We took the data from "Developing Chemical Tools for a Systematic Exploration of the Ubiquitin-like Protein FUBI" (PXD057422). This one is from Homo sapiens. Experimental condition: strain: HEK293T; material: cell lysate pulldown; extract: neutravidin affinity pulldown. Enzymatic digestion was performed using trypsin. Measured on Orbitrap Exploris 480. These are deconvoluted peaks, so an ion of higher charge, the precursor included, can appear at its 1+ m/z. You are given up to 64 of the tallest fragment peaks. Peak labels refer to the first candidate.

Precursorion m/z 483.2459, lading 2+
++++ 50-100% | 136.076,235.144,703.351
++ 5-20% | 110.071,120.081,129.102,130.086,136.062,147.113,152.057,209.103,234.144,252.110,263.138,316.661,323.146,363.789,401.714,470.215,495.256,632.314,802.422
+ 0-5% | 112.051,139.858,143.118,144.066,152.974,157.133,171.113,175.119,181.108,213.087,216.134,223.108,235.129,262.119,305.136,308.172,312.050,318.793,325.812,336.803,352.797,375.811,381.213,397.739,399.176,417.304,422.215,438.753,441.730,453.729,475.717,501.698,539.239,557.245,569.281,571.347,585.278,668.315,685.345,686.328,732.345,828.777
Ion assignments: [(147.113, "y1 +K"), (234.144, "y2 +S"), (381.213, "y3 +F"), (495.256, "y4 +N"), (632.314, "y5 +H"), (316.661, "y5^2"), (703.351, "y6 +A"), (802.422, "y7 +V"), (401.714, "y7^2"), (263.138, "b2 +YV"), (585.278, "b5 +AHN"), (732.345, "b6 +F"), (129.102, "y1-H2O"), (130.086, "y1-NH3"), (216.134, "y2-H2O"), (685.345, "y6-H2O"), (686.328, "y6-NH3"), (235.144, "a2"), (143.118, "int VA-CO"), (171.113, "int VA"), (181.108, "int AH-CO"), (209.103, "int AH"), (252.110, "int HN"), (262.119, "int NF"), (308.172, "int VAH"), (323.146, "int AHN"), (399.176, "int HNF"), (422.215, "int VAHN"), (470.215, "int AHNF"), (110.071, "immonium H"), (120.081, "immonium F"), (136.076, "immonium Y")]
Possible sequences:
1. YVAHNFSK (prob. 99%)
PTMs: none
Matched intensity: 81%
Source protein: Pyruvate carboxylase, mitochondrial (PC, P11498)
Observed mass: 964.477 Da
Termini: one end was not made by the enzyme
Residues whose order the peaks leave open: none